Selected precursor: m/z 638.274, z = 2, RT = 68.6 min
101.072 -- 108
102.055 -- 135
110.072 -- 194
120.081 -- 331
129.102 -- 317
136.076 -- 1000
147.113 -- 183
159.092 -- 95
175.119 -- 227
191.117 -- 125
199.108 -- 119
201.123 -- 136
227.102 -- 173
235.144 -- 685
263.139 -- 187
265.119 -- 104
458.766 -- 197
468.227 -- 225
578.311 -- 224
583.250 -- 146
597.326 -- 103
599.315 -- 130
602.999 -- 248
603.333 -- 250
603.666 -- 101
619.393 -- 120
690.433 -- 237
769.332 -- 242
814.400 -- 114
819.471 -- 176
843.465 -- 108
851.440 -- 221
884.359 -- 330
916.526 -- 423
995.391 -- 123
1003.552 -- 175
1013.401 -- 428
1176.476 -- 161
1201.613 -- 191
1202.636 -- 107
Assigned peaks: 147.113 y1, 468.227 y3, 583.250 y4, 769.332 y5, 884.359 y6, 1013.401 y7, 1176.476 y8, 263.139 b2, 129.102 y1-H2O, 995.391 y7-H2O, 235.144 a2, 102.055 Imm-E, 120.081 Imm-F, 136.076 Imm-Y, 159.092 Imm-W
Sequences that fit: {"VYEDWDC[+71.0371]FK": "likely"}
Measured neutral mass: 1274.533 Da

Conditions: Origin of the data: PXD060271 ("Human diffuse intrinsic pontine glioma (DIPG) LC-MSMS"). Sampled organism(s): Homo sapiens. Sample conditions: material: cells; extract: anti-Flag immunoprecipitation. Digestion protease: trypsin. Data were collected with HCD fragmentation on Q Exactive HF.